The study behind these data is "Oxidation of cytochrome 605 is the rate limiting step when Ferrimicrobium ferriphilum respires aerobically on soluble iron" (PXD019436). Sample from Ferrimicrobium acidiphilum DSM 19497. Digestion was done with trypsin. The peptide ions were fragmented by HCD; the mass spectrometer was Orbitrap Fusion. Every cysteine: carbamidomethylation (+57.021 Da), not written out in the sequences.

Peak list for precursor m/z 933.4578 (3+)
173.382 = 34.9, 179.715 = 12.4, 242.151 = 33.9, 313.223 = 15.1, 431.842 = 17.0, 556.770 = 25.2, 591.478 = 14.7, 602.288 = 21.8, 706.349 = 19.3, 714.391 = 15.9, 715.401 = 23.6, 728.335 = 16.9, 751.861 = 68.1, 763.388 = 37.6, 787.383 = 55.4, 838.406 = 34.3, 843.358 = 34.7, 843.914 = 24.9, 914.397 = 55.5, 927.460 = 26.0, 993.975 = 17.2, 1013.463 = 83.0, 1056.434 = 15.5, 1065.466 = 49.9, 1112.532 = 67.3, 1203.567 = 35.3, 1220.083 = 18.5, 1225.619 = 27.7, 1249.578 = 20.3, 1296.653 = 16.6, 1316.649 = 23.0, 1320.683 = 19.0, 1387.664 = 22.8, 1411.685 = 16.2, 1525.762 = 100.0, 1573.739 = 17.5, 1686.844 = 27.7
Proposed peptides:
- NALRLEDFDELADALVVADHDDSVR (90%)
Modified residues: none; Share of listed intensity explained: 58%; Backbone bonds with an ion: 11 of 24; Protein match: 1,4-dihydroxy-2-naphthoyl-CoA synthase (menB2, A0A0D8FPT0); Position in protein: 24-48; Precursor neutral mass: 2797.352 Da; Order not shown by the fragments: N1-D7, F8-E10, H20-R25
Assigned peaks:
| m/z | ion |
|---|---|
| 556.77 | y10++ |
| 602.29 | b10++ |
| 706.35 | y13++ |
| 728.34 | y6 |
| 751.86 | b13++ |
| 787.38 | b14++ |
| 843.36 | y7 |
| 843.91 | b15++ |
| 914.40 | y8 |
| 927.46 | p-H2O+++ |
| 993.98 | y18++ |
| 1013.46 | y9 |
| 1112.53 | y10 |
| 1203.57 | b10 |
| 1225.62 | y11 |
| 1296.65 | y12 |
| 1316.65 | b11 |
| 1411.69 | y13 |
| 1573.74 | b14 |
| 1686.84 | b15 |